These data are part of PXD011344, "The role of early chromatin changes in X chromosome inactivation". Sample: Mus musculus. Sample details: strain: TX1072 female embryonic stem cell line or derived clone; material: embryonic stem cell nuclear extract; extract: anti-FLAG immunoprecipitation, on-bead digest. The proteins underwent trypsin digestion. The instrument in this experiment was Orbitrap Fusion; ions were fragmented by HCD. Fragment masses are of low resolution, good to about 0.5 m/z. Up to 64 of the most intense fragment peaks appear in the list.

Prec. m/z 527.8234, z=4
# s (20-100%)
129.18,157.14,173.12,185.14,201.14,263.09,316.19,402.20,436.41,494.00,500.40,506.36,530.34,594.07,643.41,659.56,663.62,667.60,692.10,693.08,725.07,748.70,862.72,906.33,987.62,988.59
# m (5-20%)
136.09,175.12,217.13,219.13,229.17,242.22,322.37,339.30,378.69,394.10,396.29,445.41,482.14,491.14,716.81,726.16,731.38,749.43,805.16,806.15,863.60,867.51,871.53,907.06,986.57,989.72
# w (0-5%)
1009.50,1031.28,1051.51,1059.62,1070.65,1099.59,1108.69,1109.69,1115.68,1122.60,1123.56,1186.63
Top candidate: LALSDLLGPLKPSSSLAAVKK (prob. 0.99)
Modifications: none | Error: +1.4 ppm | Share of listed intensity explained: 41% | Source protein: U3 small nucleolar RNA-associated protein 14 homolog A (Utp14a, Q640M1) | Location: 85-105 | Organism: Mus musculus | Observed mass: 2107.264 Da | Order not shown by the fragments: L1-A2, P9-L10, P12-S13, S14-A17, A18-K21
Fragment assignments: y1-H2O = 129.18, a2 = 157.14, b2 = 185.14, y8^2 = 402.20, y4 = 445.41, b5-H2O = 482.14, b5 = 500.40, y13^2 = 663.62, y14^2 = 692.10, y15^2 = 748.70, y16^2 = 805.16, y17^2 = 862.72, y18^2 = 906.33, y10 = 987.62, y10 isotope = 988.59, y11 = 1115.68